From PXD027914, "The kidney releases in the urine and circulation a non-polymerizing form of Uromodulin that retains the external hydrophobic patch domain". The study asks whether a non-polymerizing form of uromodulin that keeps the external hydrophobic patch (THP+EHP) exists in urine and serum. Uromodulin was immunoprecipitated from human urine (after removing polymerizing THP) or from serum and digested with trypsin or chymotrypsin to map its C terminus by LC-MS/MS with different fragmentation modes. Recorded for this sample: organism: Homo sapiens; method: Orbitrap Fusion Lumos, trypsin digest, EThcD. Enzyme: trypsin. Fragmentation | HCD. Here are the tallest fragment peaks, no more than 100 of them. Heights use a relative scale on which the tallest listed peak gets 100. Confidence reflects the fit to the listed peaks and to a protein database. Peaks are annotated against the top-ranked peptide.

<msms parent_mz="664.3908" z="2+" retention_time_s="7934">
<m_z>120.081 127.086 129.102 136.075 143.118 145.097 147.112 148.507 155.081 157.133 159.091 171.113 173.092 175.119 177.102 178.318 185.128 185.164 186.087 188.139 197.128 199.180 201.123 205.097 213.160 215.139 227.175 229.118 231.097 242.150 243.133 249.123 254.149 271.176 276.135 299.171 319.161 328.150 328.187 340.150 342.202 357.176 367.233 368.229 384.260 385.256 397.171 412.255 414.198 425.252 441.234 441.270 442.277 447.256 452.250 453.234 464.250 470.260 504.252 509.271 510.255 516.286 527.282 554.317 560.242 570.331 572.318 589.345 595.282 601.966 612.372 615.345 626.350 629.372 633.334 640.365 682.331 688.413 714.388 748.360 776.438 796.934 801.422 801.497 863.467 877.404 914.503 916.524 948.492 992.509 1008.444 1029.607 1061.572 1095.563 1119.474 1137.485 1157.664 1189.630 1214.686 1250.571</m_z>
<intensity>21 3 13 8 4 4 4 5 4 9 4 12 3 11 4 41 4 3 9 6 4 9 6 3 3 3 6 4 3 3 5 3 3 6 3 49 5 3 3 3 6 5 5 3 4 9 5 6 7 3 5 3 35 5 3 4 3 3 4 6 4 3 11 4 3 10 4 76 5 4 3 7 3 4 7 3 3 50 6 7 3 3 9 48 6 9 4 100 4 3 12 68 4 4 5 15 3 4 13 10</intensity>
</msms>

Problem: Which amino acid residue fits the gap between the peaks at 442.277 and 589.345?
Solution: Observed 147.068, residue mass 147.068, matched to phenylalanine (F).

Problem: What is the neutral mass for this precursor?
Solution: Result 1326.767 Da; calc: (m/z − 1.00728) × 2.

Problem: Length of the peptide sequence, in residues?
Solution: The peptide is 12 residues long.

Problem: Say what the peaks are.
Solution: y1 175.119; y3 385.256; y4 442.277; y5 589.345; y6 688.413; y7 801.497; y8 916.524; y9 1029.607; y10 1157.664; y11 1214.686; b2 171.113; b3 299.171; b4 412.255; b5 527.282; b6 640.365; y3-NH3 368.229; y4-NH3 425.252; y5-NH3 572.318; y10-H2O 2+ 570.331; b5-H2O 509.271; b5-NH3 510.255; a2 143.118; a3 271.176; a4 384.260; a6 612.372; int(GP-CO) 127.086; int(GP) 155.081; int(FG-CO) 177.102; int(LV-CO) 185.164; int(GQ) 186.087; int(LD-CO) 201.123; int(FG) 205.097; int(LV) 213.160; int(LD) 229.118; int(QL) 242.150; int(DLV) 328.187; int(LDL) 342.202; int(QLD) 357.176; int(GQLD) 414.198; int(LDLV) 441.270; int(QLDL) 470.260; immonium F 120.081

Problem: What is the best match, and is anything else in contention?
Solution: LGQLDLVFGPLR
Match confidence: very strong

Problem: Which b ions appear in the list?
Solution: b2, b3, b4, b5 and b6.

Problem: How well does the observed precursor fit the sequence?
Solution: The m/z calculates to 664.3903, so the error is +0.8 ppm.

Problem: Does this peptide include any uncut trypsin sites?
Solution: None present.

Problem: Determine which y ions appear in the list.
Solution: y1, y3, y4, y5, y6, y7, y8, y9, y10 and y11.